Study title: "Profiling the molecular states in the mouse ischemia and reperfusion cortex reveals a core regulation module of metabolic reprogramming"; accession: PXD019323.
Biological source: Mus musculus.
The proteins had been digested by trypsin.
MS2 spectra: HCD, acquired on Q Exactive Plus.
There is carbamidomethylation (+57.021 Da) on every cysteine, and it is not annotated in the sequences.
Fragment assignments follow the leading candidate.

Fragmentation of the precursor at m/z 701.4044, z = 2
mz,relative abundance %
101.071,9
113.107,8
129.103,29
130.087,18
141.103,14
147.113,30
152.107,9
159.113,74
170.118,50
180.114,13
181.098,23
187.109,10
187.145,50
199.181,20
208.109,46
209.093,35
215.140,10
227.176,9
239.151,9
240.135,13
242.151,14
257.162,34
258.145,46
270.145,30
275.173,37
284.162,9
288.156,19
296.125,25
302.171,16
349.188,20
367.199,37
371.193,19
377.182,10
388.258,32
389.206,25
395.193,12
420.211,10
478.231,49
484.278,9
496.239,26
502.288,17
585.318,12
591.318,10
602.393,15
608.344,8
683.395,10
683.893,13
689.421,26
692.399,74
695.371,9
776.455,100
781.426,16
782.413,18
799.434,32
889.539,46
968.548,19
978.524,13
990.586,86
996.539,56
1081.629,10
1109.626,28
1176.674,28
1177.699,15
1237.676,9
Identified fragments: a1 at 101.071, y1-H2O at 129.103, y1-NH3 at 130.087, y1 at 147.113, int. SV-CO at 159.113, int. SV at 187.109, int. TI-CO at 187.145, b2-H2O at 208.109, b2-NH3 at 209.093, int. TI at 215.140, int. IQ at 242.151, y2-H2O at 257.162, y2-NH3 at 258.145, int. SVT-H2O at 270.145, y2 at 275.173, int. PSV at 284.162, int. SVT at 288.156, b3-NH3 at 296.125, int. SK[hydroxyisobutyryl] at 302.171, int. SSK[hydroxyisobutyryl]-H2O at 371.193, y3 at 388.258, int. SSK[hydroxyisobutyryl] at 389.206, b4-NH3 at 395.193, b5-NH3 at 496.239, int. ISSK[hydroxyisobutyryl] at 502.288, y4 at 602.393, b6-H2O at 608.344, y5 at 689.421, precursor-H2O++ at 692.399, b7-H2O at 695.371, y6 at 776.455, b8-H2O at 782.413, y7 at 889.539, y8 at 990.586, b9-H2O at 996.539, b10-H2O at 1109.626, b11-H2O at 1237.676
Assignment: QPSVTISSK[hydroxyisobutyryl]IQK - fairly high
PTMs: hydroxyisobutyrylation on K9
Elemental formula: C61H108N16O21
Precursor error: +4.8 ppm
Explained intensity: 70%
Organism: Mus musculus
Order not shown by the fragments: Q1-V4